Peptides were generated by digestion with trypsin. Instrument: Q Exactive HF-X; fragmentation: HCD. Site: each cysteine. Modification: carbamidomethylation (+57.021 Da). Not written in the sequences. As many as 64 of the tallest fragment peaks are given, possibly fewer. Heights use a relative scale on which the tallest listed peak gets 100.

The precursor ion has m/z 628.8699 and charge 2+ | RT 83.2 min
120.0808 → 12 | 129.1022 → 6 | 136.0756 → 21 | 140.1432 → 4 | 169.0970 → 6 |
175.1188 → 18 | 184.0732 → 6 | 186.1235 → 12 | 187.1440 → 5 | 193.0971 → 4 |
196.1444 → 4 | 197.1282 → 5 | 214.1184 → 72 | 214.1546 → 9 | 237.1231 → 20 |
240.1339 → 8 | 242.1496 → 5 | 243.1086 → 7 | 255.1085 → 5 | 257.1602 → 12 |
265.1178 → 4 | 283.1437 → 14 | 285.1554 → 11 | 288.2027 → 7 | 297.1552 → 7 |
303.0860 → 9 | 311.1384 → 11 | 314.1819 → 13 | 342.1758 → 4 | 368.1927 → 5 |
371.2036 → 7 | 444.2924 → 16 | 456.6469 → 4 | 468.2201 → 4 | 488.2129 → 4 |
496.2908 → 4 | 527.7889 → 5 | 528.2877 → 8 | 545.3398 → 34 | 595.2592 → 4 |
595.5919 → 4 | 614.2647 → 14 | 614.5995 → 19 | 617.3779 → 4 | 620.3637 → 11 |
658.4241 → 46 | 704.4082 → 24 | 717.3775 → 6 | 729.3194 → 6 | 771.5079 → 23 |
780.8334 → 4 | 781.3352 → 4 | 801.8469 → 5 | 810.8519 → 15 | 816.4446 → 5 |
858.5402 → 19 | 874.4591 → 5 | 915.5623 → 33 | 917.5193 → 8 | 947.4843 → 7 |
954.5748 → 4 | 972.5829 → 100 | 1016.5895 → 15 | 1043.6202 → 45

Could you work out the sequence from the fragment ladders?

Precursor neutral mass is 1255.725 Da (m/z 628.8699, charge state 2+).

y series (read from the C-terminus; start 19.018, water plus a proton):
y1 175.1188: +156.1010 = R
y2 288.2027: +113.0839 = L/I
y 444.2924: +156.0897 = a gap that may be R, or G + V (this step gives no order)
y 545.3398: +101.0474 = T
y 658.4241: +113.0843 = L/I
y 771.5079: +113.0838 = L/I
y 858.5402: +87.0323 = S
y 915.5623: +57.0221 = G
y 972.5829: +57.0206 = G
y 1043.6202: +71.0373 = A
From the last y ion up to MH+: 213.11 = a gap that may be G + R, or N + V (this step gives no order)

Start at 1.007 (a proton) and follow the b series from the N-terminus:
b 214.1184: +213.1111 = a gap that may be G + R, or N + V (this step gives no order)
b 285.1554: +71.0370 = A
b 342.1758: +57.0204 = G

Combined: {213.1111}AGGSLLT{156.0897}LR. These steps give only the mass of each gap. Read L as L or I.

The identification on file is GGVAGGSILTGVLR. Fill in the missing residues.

- GGV: calculated 213.111, observed 213.1111
- GV: calculated 156.090, observed 156.0897
The whole peptide comes to 1255.725 Da, against 1255.725 measured.

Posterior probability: 99%
Explained peaks: 175.12 y1; 288.20 y2; 444.29 y4; 545.34 y5; 658.42 y6; 771.51 y7; 858.54 y8; 915.56 y9; 972.58 y10; 1043.62 y11; 214.12 b3; 285.16 b4; 342.18 b5; 954.57 y10-18; 468.22 b7-18; 186.12 a3; 257.16 a4; 314.18 a5